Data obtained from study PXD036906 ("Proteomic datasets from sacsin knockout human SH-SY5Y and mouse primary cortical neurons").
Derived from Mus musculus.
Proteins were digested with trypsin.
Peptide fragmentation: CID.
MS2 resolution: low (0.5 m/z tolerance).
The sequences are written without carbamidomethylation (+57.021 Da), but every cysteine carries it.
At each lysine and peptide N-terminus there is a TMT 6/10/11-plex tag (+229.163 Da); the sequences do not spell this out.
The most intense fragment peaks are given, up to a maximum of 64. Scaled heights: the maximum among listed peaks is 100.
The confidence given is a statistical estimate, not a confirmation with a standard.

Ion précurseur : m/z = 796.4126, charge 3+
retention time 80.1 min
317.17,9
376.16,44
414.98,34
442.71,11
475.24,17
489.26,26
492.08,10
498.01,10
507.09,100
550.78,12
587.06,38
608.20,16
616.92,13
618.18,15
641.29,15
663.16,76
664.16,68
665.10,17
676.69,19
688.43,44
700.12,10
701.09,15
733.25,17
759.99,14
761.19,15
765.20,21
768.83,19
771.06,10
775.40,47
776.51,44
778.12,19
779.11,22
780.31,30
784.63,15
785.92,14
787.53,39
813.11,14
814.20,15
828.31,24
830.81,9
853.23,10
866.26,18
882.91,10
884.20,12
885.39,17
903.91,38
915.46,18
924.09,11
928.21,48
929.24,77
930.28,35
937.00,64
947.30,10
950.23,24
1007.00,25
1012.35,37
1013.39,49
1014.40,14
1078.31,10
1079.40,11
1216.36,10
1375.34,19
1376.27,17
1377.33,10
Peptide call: SPPEMLESDCPSPLELK - 0.99
Modifications: only the fixed ones
Chemical formula: C98[13C]8H173N21[15N]2O34S2
Matched intensity: 25%
From protein: Dual specificity calcium/calmodulin-dependent 3',5'-cyclic nucleotide phosphodiesterase 1B (Pde1b, Q01065)
Protein positions: 7-23
Residues whose order the peaks leave open: P2-E7, P13-L14
Fragment assignments: 376.16 -> y_1 +K, 489.26 -> y_2 +L, 618.18 -> y_3 +E, 828.31 -> y_5 +PL, 915.46 -> y_6 +S, 1012.35 -> y_7 +P, 587.06 -> y_8^2 +C, 317.17 -> b_1 +S, 1013.39 -> b_7, 550.78 -> b_8^2 +S, 608.20 -> b_9^2 +D, 688.43 -> b_10^2 +C, 780.31 -> b_12^2 +PS, 885.39 -> b_14^2 +PL, 1014.40 -> b_7 13C